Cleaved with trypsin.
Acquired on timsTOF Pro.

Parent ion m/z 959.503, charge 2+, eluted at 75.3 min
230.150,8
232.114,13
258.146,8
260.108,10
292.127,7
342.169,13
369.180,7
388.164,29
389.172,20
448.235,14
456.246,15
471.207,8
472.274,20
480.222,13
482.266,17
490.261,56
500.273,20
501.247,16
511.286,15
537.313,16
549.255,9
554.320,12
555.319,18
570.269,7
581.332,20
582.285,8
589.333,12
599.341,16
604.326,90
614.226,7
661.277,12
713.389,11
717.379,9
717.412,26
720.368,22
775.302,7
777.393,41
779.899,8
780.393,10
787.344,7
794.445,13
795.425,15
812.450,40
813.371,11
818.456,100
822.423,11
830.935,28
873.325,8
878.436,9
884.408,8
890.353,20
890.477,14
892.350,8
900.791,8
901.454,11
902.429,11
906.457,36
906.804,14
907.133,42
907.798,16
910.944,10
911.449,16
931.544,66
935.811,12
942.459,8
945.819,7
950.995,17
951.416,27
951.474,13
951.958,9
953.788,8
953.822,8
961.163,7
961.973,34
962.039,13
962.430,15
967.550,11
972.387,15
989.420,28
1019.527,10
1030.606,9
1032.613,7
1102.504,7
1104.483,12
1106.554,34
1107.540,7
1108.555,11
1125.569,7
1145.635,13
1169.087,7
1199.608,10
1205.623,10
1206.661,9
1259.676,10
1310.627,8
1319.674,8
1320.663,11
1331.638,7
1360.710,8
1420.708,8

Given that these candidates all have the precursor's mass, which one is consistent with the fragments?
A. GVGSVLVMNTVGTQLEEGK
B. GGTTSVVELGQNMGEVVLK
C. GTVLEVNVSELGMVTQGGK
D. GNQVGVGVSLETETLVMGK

C, peptide GTVLEVNVSELGMVTQGGK.

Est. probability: 99%
Peak annotations: 230.150 = a3, 258.146 = b3, 456.246 = int LEVN, 482.266 = b5-H2O, 490.261 = y5, 500.273 = b5, 581.332 = b6-H2O, 589.333 = y6, 599.341 = b6, 713.389 = b7, 720.368 = y7, 777.393 = y8, 794.445 = b8-H2O, 795.425 = b8-NH3, 812.450 = b8, 822.423 = y16-NH3++, 830.935 = y16++, 890.477 = y9, 950.995 = parent-NH3++, 1019.527 = y10, 1106.554 = y11, 1205.623 = y12, 1319.674 = y13
Looks chimeric with: VC(+57.02)QLC(+57.02)NDVLTLGVMAAR, 2+, precursor 960.49. Ions: 260.108 = b2, 388.164 = b3, 448.235 = y4, 501.247 = b4, 604.326 = y6, 717.412 = y7, 818.456 = y8, 890.353 = b7, 931.544 = y9, 989.420 = b8, 1030.606 = y10, 1102.504 = b9, 1145.635 = y11, 1259.676 = y12